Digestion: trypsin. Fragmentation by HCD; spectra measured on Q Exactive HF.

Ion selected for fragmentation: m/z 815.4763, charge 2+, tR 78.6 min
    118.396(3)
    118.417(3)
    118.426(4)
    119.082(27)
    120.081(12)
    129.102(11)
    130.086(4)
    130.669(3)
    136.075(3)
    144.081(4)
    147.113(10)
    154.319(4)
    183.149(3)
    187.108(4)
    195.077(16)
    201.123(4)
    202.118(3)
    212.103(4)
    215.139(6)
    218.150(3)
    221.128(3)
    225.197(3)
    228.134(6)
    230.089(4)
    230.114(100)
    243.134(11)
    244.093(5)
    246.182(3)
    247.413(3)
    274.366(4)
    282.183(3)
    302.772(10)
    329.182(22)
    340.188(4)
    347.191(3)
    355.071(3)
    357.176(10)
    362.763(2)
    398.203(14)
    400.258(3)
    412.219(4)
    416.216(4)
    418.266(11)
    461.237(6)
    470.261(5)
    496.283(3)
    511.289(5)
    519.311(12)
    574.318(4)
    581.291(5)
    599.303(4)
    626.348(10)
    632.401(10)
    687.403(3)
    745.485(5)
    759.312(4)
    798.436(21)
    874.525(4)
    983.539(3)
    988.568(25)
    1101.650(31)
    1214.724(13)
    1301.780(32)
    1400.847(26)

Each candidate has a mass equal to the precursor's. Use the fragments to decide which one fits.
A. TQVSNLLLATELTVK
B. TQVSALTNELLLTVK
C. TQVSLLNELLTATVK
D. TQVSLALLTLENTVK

C; TQVSLLNELLTATVK. b and y ions with a match: 9 for A, 8 for B, 15 for C and 9 for D.

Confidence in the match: 99%
Peak assignments:
b2 230.114
y12 1301.780
y10 1101.650
y13 1400.847
y9 988.568
b3 329.182
b4-H2O 398.203
y11 1214.724
y5 519.311
y4 418.266
y1-H2O 129.102
internal EL 243.134
y1 147.113
y6 632.401
internal LNE 357.176
internal LT 215.139
internal QV 228.134
internal NE 244.093
y7 745.485
internal LLNE 470.261
b5-H2O 511.289
b4 416.216
internal SL 201.123
y8 874.525
y1-NH3 130.086
b2-H2O 212.103
internal VS 187.108
y4-H2O 400.258
a2 202.118
y2 246.182